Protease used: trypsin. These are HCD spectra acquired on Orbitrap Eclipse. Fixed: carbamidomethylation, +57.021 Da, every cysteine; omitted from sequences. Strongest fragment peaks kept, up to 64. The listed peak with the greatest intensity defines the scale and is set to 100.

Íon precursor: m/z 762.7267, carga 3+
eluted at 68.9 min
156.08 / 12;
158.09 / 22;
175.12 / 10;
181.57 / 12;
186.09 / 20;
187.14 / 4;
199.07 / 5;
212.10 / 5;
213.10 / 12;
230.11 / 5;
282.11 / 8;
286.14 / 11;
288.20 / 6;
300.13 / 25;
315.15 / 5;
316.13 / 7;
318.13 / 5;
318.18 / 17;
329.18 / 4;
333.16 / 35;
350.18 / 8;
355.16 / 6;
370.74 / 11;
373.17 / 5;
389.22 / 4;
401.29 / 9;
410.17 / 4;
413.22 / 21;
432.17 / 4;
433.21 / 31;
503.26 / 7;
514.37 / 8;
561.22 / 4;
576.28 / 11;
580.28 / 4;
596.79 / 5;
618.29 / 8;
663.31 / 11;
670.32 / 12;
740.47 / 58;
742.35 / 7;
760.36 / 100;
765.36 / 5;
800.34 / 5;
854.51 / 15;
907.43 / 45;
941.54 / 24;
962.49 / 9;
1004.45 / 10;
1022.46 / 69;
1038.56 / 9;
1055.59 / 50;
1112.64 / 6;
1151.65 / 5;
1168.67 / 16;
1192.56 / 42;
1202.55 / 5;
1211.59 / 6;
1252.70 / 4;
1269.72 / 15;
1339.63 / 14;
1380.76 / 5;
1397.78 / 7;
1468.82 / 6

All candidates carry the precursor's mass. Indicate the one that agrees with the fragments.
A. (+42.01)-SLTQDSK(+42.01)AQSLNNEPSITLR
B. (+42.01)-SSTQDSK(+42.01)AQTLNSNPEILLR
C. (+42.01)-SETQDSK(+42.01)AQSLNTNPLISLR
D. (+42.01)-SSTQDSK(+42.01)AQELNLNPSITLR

Option B, (+42.01)-SSTQDSK(+42.01)AQTLNSNPEILLR.

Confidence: 0.99
Fragment annotation: 158.09 y1-NH3, 175.12 y1, 199.07 b2-H2O, 288.20 y2, 318.13 b3, 329.18 int SK(+42.01)A, 355.16 int DSK(+42.01)-H2O, 370.74 y6++, 373.17 int DSK(+42.01), 401.29 y3, 432.17 int STQD, 514.37 y4, 561.22 b5, 740.47 y6, 800.34 b7-H2O, 854.51 y7, 941.54 y8, 1038.56 y9-NH3, 1055.59 y9, 1151.65 y10-NH3, 1168.67 y10, 1252.70 y11-NH3, 1269.72 y11, 1380.76 y12-NH3, 1397.78 y12, 1468.82 y13